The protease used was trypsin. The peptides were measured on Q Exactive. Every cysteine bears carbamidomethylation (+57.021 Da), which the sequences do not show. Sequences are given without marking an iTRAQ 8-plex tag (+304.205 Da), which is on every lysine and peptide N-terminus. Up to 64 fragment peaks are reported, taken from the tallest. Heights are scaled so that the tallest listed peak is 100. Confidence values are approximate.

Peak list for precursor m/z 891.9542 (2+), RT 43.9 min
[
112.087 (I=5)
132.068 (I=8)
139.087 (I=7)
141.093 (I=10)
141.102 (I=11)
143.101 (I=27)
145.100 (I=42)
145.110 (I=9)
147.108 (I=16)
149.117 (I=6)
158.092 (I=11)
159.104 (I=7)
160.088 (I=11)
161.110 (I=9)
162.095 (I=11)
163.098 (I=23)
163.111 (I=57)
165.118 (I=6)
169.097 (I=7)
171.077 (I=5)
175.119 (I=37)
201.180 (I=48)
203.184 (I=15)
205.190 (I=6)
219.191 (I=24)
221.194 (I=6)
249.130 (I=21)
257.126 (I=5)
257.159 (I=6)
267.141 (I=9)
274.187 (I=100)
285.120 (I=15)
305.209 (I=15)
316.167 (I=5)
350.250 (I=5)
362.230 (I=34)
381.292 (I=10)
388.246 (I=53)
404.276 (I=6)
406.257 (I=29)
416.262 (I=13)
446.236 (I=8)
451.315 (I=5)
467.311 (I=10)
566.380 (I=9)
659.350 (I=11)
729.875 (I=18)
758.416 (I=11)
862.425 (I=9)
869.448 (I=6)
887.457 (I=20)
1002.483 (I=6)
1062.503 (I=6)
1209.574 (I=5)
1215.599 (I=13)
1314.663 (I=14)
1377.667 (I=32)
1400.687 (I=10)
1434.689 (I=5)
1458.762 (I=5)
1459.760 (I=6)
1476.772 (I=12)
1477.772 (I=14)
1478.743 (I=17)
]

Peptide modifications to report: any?
None.

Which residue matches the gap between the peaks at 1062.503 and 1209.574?
The interval measures 147.071 and matches phenylalanine (F), residue mass 147.068.

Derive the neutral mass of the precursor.
1781.894 Da. Working: subtract the proton mass 1.00728 from the m/z, then multiply by 2.

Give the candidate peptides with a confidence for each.
TPAFAESVTEGDVR [0.99]

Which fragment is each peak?
274.19  y2
175.12  y1
1377.67  y13
406.26  b1
158.09  y1-17
862.43  y8
446.24  y4
1062.50  y10
257.16  y2-17
112.09  R-17 immonium
316.17  internal PAF
1209.57  y11

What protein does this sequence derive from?
Dihydrolipoyllysine-residue succinyltransferase component of 2-oxoglutarate dehydrogenase complex, mitochondrial (DLST, P36957), residues 75 to 88.

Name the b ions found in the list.
b1.